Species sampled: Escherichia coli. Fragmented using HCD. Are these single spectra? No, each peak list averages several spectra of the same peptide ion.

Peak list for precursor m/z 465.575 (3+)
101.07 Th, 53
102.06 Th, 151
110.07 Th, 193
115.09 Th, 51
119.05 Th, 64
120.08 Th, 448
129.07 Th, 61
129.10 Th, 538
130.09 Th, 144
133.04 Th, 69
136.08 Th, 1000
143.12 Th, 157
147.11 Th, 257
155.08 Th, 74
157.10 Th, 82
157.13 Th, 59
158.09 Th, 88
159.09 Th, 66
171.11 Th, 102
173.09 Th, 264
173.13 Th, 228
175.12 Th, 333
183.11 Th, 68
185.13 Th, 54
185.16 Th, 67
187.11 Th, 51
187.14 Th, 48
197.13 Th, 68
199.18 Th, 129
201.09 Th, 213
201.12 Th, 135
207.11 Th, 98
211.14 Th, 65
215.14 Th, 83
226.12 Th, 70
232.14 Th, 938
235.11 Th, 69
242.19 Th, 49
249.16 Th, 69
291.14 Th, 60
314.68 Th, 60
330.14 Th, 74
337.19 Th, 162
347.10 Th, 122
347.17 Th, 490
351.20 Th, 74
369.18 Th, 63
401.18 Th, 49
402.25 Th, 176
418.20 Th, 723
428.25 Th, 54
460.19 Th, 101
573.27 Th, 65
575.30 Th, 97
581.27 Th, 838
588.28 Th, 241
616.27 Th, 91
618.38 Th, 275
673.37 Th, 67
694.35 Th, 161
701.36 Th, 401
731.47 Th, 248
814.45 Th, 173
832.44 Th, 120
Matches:
- LKADC[+57.0215]LLYAN[+0.9840]GR - 99%
Elemental formula: C60H99N17O19S; Theoretical neutral mass: 1393.7024 Da; Share of listed intensity explained: 53%; Backbone bonds with an ion: 9 of 11; Protein: Soluble pyridine nucleotide transhydrogenase (sthA, P27306); Residues: 260-271; Residues the ladder does not order: L1-K2, A3-D4
Labelled peaks: Y immonium 136.08 | y2 232.14 | y5 581.27 | y4 418.20 | y3 347.17 | b6 701.36 | y1 175.12 | b5 588.28 | b7 814.45 | y6 694.35 | internal ADC[+57.0215] 347.10 | internal ADC[+57.0215]L 460.19 | internal YA-CO 207.11 | y1-NH3 158.09 | y3-NH3 330.14 | internal YA 235.11 | C(cam) immonium 133.04 | a6 673.37 | y5^2 291.14 | b4 428.25 | y4-NH3 401.18 | b2 242.19